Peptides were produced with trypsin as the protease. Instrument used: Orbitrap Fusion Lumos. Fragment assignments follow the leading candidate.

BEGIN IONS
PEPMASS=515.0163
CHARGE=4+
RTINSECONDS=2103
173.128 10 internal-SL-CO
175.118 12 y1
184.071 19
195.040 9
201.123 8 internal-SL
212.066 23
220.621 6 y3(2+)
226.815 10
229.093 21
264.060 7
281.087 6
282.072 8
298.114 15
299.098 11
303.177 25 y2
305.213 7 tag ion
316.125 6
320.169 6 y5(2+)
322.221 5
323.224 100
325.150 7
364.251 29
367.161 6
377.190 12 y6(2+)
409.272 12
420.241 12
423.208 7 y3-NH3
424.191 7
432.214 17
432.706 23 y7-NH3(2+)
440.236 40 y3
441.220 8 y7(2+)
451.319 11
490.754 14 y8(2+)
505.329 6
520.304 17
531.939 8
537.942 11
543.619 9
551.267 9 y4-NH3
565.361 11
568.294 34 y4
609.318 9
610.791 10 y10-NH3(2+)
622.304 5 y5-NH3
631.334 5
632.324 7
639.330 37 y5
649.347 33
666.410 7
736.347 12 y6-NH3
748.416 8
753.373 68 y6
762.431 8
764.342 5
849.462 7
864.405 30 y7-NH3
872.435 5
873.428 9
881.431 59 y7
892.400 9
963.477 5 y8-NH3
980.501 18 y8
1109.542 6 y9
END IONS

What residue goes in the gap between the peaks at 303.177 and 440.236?
The gap equals 137.059 and corresponds to histidine (H), which has a residue mass of 137.059.

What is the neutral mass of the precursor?
2056.036 Da, i.e. (m/z − 1.00728) × 4.

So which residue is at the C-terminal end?
That is arginine (R).

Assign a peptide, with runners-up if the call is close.
[TMTpro]-NNSLSQEVQNAQHQR (almost certain)

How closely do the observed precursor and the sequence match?
Calculation gives m/z 515.0165, hence an error of -0.5 ppm.

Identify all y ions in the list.
y1, y2, y3, y4, y5, y6, y7, y8 and y9.